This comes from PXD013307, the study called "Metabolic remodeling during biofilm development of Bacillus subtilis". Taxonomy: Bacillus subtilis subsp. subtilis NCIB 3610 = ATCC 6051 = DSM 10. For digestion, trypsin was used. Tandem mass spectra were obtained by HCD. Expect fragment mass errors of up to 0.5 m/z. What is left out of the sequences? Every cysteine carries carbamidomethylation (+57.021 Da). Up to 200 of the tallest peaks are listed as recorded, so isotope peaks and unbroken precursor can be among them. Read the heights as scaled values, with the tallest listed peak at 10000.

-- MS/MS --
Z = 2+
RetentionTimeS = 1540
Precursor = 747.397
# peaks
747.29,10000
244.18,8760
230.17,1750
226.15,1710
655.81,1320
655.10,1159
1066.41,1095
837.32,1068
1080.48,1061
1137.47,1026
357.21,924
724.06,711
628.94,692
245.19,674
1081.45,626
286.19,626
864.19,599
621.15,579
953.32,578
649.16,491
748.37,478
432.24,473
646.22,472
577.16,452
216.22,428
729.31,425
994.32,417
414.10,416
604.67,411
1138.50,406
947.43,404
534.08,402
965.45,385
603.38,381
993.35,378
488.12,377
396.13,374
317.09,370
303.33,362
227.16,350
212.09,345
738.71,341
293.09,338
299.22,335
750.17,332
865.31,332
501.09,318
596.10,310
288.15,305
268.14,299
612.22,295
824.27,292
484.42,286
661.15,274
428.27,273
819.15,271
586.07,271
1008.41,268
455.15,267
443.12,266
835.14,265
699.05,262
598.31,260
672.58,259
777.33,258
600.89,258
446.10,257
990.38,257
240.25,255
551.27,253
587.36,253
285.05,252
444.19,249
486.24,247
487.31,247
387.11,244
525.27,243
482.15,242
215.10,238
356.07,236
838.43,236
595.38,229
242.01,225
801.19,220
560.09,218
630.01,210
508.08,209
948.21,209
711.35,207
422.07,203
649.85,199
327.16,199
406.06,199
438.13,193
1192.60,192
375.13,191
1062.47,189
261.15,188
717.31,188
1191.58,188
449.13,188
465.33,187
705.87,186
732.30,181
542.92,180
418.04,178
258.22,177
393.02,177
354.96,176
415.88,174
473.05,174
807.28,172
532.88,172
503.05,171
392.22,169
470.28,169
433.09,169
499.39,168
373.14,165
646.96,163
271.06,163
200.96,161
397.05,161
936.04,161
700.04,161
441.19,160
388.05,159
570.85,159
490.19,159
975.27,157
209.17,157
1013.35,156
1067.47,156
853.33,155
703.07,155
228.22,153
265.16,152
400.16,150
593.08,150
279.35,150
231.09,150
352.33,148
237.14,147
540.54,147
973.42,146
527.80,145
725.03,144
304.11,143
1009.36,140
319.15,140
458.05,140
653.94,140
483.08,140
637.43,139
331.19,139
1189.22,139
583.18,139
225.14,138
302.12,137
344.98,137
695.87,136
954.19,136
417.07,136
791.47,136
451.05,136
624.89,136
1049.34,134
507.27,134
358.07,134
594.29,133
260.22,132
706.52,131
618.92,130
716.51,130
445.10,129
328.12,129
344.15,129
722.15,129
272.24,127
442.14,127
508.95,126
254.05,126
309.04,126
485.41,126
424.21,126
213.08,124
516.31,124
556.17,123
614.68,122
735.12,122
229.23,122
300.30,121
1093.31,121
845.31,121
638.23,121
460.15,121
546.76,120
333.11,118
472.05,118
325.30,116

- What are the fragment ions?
  226.15 y2-H2O; 244.18 y2; 258.22 a3; 268.14 b3-H2O; 286.19 b3; 357.21 y3; 358.07 y3 isotope; 396.13 b4-H2O; 414.10 b4; 486.24 y4; 612.22 b6-H2O; 649.16 y5; 655.81 y11++; 717.31 b7; 777.33 y6; 990.38 b9-H2O; 1008.41 b9; 1009.36 b9 isotope; 1062.47 y9-H2O; 1080.48 y9; 1081.45 y9 isotope; 1137.47 b10; 1138.50 b10 isotope

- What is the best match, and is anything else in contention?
    AITQSESKYEIPK | 0.99

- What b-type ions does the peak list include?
  b3, b4, b7, b9 and b10.

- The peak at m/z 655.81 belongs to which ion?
  That peak, m/z 655.81, is y11++: the last 11 residues (TQSESKYEIPK), charge 2+.

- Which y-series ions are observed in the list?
  y2, y3, y4, y5, y6, y9 and y11.

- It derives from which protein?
  Uncharacterized membrane protein YmfM (ymfM, O31771), residues 130 to 142 (shared; other genes: 1).